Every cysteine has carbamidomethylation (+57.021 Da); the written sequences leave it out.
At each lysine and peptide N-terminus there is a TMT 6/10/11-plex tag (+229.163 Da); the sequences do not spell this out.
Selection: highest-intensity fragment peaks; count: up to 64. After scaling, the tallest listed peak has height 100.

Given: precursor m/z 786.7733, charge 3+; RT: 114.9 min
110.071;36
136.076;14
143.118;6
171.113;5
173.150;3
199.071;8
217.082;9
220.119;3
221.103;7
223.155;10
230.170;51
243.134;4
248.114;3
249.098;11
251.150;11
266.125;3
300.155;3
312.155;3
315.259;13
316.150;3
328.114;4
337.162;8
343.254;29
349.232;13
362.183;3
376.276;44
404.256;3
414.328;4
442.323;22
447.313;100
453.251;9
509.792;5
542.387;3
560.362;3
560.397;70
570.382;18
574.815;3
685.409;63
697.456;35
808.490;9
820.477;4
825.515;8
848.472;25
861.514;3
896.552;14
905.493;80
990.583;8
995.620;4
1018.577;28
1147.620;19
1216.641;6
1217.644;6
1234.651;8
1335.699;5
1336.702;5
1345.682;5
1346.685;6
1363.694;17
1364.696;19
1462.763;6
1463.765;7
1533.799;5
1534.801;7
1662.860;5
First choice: LVQDYGLESEVAQHLAK
Confidence in the match: 99%
Formula: C100[13C]8H174N24[15N]2O32
Error: -0.7 ppm
Explained intensity: 93%
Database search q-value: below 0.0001
Protein's organism: Mus musculus
Precursor neutral mass: 2357.298 Da
Residues whose order the peaks leave open: none
Matched peaks: 376.276 [y1 +K]; 447.313 [y2 +A]; 560.397 [y3 +L]; 697.456 [y4 +H]; 349.232 [y4++]; 825.515 [y5 +Q]; 896.552 [y6 +A]; 995.620 [y7 +V]; 343.254 [b1 +L]; 442.323 [b2 +V]; 570.382 [b3 +Q]; 685.409 [b4 +D]; 848.472 [b5 +Y]; 905.493 [b6 +G]; 1018.577 [b7 +L]; 1147.620 [b8 +E]; 1234.651 [b9 +S]; 1363.694 [b10 +E]; 1462.763 [b11 +V]; 1533.799 [b12 +A]; 808.490 [y5-NH3]; 1216.641 [b9-H2O]; 1345.682 [b10-H2O]; 315.259 [a1]; 414.328 [a2]; 542.387 [a3]; 820.477 [a5]; 990.583 [a7]; 1335.699 [a10]; 143.118 [internal GL-CO]; 171.113 [internal GL]; 199.071 [internal ES-H2O]; 217.082 [internal ES]; 223.155 [internal HL-CO]; 243.134 [internal LE]; 251.150 [internal HL]; 266.125 [internal QH]; 300.155 [internal GLE]; 316.150 [internal SEV]; 337.162 [internal AQH]; 110.071 [immonium H]; 136.076 [immonium Y]; 230.170 [intact tag]; 1217.644 [b9-H2O isotope]; 1336.702 [a10 isotope]; 1346.685 [b10-H2O isotope]; 1364.696 [b10 isotope]; 1463.765 [b11 isotope]; 1534.801 [b12 isotope]

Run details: Taxon: Mus musculus. Enzyme: trypsin. The measurements used Orbitrap Eclipse as the mass spectrometer and HCD for fragmentation.